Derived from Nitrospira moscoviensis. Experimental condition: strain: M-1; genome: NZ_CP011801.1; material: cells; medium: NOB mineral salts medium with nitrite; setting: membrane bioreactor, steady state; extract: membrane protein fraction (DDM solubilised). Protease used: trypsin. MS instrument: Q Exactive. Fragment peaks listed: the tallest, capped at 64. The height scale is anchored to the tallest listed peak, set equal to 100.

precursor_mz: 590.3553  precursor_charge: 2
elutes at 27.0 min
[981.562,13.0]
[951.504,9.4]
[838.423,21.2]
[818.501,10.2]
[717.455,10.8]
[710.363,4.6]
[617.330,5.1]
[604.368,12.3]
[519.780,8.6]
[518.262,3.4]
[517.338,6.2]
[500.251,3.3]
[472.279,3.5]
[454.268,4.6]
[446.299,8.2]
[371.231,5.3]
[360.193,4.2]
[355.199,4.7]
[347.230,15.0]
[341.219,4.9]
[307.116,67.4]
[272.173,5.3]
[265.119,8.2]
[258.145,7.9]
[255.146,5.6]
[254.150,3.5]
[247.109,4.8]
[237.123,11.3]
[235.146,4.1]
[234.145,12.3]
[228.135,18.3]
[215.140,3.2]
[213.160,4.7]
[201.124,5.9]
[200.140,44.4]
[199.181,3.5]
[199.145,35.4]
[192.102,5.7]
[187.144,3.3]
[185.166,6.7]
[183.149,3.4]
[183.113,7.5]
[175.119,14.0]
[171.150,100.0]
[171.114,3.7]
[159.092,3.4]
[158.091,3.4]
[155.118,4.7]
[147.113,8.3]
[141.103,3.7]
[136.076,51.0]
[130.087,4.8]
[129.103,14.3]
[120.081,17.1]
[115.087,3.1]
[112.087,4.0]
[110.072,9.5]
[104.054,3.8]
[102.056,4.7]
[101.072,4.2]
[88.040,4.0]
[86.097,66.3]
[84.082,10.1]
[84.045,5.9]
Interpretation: VVYTLSAVLSK
Confidence: 0.99
Mods: none
Calculated mass: 1178.6911 Da
Explained intensity: 58%
Bonds covered: 9 of 10
Species: Nitrospira moscoviensis
Precursor neutral mass: 1178.696 Da
Peptide ends: one end was not made by the enzyme
Marked peaks:
m/z 84.082: imm K-NH3
m/z 86.097: imm L/I
m/z 129.103: y1-H2O+
m/z 130.087: y1-NH3+
m/z 136.076: imm Y
m/z 147.113: y1+
m/z 171.114: AV internal
m/z 171.150: a2+
m/z 183.113: LS-H2O internal
m/z 185.166: VL-CO internal
m/z 187.144: TL-CO internal
m/z 199.145: b2+
m/z 201.124: LS internal
m/z 213.160: VL internal
m/z 215.140: TL internal
m/z 234.145: y2+
m/z 237.123: YT-CO internal
m/z 247.109: YT-H2O internal
m/z 258.145: SAV internal
m/z 265.119: YT internal
m/z 347.230: y3+
m/z 371.231: LSAV internal
m/z 446.299: y4+
m/z 517.338: y5+
m/z 604.368: y6+
m/z 717.455: y7+
m/z 818.501: y8+
m/z 981.562: y9+